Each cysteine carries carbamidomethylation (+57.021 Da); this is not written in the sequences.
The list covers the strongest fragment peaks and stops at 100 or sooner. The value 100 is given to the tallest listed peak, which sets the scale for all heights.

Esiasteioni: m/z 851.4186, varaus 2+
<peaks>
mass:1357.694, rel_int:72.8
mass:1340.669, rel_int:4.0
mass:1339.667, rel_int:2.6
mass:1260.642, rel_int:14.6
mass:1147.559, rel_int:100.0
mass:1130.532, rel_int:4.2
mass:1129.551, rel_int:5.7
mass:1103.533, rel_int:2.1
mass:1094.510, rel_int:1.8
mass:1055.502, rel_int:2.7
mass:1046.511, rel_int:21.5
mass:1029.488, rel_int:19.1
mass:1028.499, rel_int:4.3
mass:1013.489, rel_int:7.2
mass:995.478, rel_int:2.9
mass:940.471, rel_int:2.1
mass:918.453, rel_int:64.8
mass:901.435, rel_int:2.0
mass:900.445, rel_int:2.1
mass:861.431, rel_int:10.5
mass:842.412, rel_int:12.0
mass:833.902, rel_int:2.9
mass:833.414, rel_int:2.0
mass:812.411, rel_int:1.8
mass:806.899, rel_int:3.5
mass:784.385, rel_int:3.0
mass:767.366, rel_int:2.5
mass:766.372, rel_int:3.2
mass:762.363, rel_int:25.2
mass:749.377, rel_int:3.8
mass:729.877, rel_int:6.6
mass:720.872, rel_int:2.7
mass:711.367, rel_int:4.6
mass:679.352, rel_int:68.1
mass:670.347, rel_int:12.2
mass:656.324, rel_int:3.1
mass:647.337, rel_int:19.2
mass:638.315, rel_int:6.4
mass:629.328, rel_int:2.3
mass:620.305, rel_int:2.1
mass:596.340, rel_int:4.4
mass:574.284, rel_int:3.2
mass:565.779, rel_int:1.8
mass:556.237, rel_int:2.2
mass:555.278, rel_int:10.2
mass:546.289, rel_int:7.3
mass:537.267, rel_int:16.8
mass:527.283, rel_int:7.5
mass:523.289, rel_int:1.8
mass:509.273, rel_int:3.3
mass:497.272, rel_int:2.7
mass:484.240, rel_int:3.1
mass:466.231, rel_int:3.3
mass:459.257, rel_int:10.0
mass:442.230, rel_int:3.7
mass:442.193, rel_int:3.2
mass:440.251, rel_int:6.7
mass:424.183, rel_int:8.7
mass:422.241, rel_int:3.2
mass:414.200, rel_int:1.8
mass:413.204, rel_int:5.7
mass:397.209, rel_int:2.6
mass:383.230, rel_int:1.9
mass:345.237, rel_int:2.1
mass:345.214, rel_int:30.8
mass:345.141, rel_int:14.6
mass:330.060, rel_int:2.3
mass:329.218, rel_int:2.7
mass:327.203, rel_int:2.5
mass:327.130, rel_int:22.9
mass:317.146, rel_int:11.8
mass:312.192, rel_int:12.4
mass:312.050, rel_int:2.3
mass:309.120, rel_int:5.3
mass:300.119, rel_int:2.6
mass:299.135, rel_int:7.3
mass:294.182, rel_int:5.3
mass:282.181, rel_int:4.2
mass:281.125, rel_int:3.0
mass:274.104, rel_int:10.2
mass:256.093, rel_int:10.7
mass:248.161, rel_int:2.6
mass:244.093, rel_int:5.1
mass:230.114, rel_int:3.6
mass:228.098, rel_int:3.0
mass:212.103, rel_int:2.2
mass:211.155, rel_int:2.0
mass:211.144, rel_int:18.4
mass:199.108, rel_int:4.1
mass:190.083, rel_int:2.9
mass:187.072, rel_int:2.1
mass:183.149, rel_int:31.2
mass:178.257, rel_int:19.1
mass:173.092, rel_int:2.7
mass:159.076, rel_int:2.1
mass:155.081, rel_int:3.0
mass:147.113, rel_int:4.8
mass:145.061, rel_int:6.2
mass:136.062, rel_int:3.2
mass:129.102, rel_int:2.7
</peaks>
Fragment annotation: 147.11: y1, 248.16: y2, 345.21: y3, 459.26: y4, 546.29: y5, 647.34: y6, 762.36: y7, 861.43: y8, 918.45: y9, 1046.51: y10, 1147.56: y11, 574.28: y11 2+, 1260.64: y12, 1357.69: y13, 679.35: y13 2+, 729.88: y14 2+, 187.07: b2, 244.09: b3, 345.14: b4, 442.19: b5, 555.28: b6, 656.32: b7, 784.39: b8, 940.47: b10, 1055.50: b11, 129.10: y1-H2O, 327.20: y3-H2O, 442.23: y4-NH3, 629.33: y6-H2O, 900.45: y9-H2O, 901.44: y9-NH3, 1028.50: y10-H2O, 1029.49: y10-NH3, 1129.55: y11-H2O, 1130.53: y11-NH3, 1340.67: y13-NH3, 670.35: y13-H2O 2+, 720.87: y14-H2O 2+, 749.38: y15-H2O 2+, 806.90: y16-H2O 2+, 327.13: b4-H2O, 424.18: b5-H2O, 537.27: b6-H2O, 638.32: b7-H2O, 766.37: b8-H2O, 159.08: a2, 317.15: a4, 414.20: a5, 527.28: a6, 842.41: precursor-H2O 2+, 183.15: PI-CO internal, 199.11: TP internal, 211.14: PI internal, 212.10: NP internal, 230.11: TQ internal, 256.09: N(+0.98)GT-H2O internal, 274.10: N(+0.98)GT internal, 281.13: SNP-H2O internal, 294.18: TPI-H2O internal, 299.14: SNP internal, 312.19: TPI internal, 440.25: PITQ internal, 497.27: PITQG internal, 596.34: PITQGV internal
First choice: AN(+0.98)GTPITQGVDTSNPTK [very strong, 98%]
Molecular formula: C70H116N20O29
Theoretical neutral mass: 1700.8217 Da
Explained intensity: 86%
Backbone bonds with an ion: 15 of 16
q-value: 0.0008
Precursor neutral mass: 1700.823 Da

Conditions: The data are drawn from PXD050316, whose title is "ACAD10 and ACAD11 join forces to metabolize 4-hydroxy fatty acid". Organism of origin: Homo sapiens. Recorded for this sample: material: cell lysate affinity pull-down; extract: anti-HA pull-down. The digestion used trypsin. The measurements used Orbitrap Fusion Lumos as the mass spectrometer and HCD for fragmentation.